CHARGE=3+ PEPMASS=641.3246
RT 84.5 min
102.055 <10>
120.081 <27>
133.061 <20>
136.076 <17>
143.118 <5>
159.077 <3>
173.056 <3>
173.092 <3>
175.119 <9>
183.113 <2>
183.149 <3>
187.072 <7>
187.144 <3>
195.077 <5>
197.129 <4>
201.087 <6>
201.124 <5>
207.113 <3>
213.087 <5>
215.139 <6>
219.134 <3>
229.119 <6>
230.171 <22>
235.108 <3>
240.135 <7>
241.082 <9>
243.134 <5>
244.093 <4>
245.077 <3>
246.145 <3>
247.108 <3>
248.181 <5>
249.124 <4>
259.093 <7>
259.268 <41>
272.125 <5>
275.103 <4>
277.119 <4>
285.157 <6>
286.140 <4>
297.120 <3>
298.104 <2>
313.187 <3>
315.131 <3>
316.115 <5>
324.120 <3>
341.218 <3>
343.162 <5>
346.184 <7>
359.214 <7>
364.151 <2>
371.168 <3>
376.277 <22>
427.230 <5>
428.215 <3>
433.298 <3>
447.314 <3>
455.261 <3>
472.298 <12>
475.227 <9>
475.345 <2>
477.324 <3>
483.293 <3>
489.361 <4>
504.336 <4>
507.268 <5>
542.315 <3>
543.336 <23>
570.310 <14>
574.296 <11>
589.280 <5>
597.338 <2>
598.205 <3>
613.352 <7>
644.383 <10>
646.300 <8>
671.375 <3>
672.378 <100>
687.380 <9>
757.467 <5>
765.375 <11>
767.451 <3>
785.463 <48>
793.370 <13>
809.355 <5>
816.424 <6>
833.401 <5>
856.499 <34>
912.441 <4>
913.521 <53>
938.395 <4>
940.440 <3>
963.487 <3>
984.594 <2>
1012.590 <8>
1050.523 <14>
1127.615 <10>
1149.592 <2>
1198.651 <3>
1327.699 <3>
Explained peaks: 133.06 [y1]; 246.15 [y2]; 359.21 [b1]; 472.30 [b2]; 543.34 [b3]; 672.38 [b4]; 785.46 [b5]; 856.50 [b6]; 913.52 [b7]; 1012.59 [b8]; 1127.62 [b9]; 1198.65 [b10]; 1327.70 [b11]; 229.12 [y2-NH3]; 285.16 [y3-H2O]; 286.14 [y3-NH3]; 767.45 [b5-H2O]; 644.38 [a4]; 757.47 [a5]; 984.59 [a8]; 159.08 [int DA-CO]; 173.09 [int AE-CO]; 187.07 [int DA]; 201.09 [int AE]; 215.14 [int EI-CO]; 241.08 [int EE-H2O]; 243.13 [int EI]; 259.09 [int EE]; 272.13 [int GVD]; 298.10 [int DAE-H2O]; 316.12 [int DAE]; 341.22 [int IAGV]; 343.16 [int AGVD]; 102.06 [imm E]; 136.08 [imm Y]; 230.17 [whole tag]
Ranking:
#1 [TMT6plex]-ELAEIAGVDAEEYGLN 99%
Elemental formula: C81[13C]4H133N18[15N]O31 | Precursor error: +0.0 ppm | Share of listed intensity explained: 55% | Bond coverage: 13 of 15 | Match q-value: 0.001 | Protein: Manganese-dependent inorganic pyrophosphatase (ppaC, P37487) | Location: 168-183 | Measured neutral mass: 1920.952 Da | Termini: one end was not made by the enzyme | Order taken from the database: E12-G14

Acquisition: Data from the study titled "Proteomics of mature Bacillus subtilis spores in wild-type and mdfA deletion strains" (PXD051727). The specimen is from Bacillus subtilis PY79. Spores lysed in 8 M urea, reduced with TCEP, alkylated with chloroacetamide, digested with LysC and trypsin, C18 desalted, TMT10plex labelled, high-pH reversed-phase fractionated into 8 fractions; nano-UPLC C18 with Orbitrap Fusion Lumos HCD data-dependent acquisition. enzyme=trypsin.